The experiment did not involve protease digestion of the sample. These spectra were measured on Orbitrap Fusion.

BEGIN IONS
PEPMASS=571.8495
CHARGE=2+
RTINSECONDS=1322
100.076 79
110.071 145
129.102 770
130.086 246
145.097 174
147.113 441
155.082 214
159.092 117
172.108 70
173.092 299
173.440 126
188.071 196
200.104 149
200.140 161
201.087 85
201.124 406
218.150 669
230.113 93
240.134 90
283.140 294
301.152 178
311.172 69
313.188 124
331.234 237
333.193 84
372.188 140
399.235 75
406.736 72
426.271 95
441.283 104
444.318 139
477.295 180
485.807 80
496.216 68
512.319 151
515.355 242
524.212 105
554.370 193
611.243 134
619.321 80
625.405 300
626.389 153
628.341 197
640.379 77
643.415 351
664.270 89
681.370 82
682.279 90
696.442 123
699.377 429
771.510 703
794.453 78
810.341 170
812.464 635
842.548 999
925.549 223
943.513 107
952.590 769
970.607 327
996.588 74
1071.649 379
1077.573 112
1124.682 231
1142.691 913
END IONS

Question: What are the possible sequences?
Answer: ATQAKQALLAK (high, 99%)

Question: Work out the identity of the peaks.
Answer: 842.548 -> y8 | 1142.691 -> p | 129.102 -> y1-H2O | 771.510 -> y7 | 218.150 -> y2 | 812.464 -> b8 | 147.113 -> y1 | 699.377 -> b7 | 201.124 -> y2-NH3 | 1071.649 -> y10 | 643.415 -> y6 | 970.607 -> y9 | 173.092 -> b2 | 283.140 -> b3-H2O | 130.086 -> y1-NH3 | 515.355 -> y5 | 331.234 -> y3 | 925.549 -> b9 | 155.082 -> b2-H2O | 628.341 -> b6 | 477.295 -> y9-NH3²⁺ | 301.152 -> b3 | 145.097 -> a2 | 200.140 -> y2-H2O | 626.389 -> y6-NH3 | 200.104 -> internal QA | 372.188 -> b4 | 444.318 -> y4 | 313.188 -> internal QAL | 441.283 -> internal KQAL | 426.271 -> internal QALL | 230.113 -> internal TQ | 681.370 -> b7-H2O | 485.807 -> y9²⁺ | 794.453 -> b8-H2O | 399.235 -> internal AKQA | 996.588 -> b10 | 406.736 -> b8²⁺ | 172.108 -> internal QA-CO

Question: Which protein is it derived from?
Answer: Ribosomal protein uL30-like (RPL7L1, Q6DKI1), residues 37 to 47.

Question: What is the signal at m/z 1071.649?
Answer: m/z 1071.649 corresponds to y10, i.e. the last 10 residues (TQAKQALLAK), charge 1+.

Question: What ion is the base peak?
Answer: At m/z 842.548 the ion is y8, which denotes the last 8 residues (AKQALLAK), charge 1+.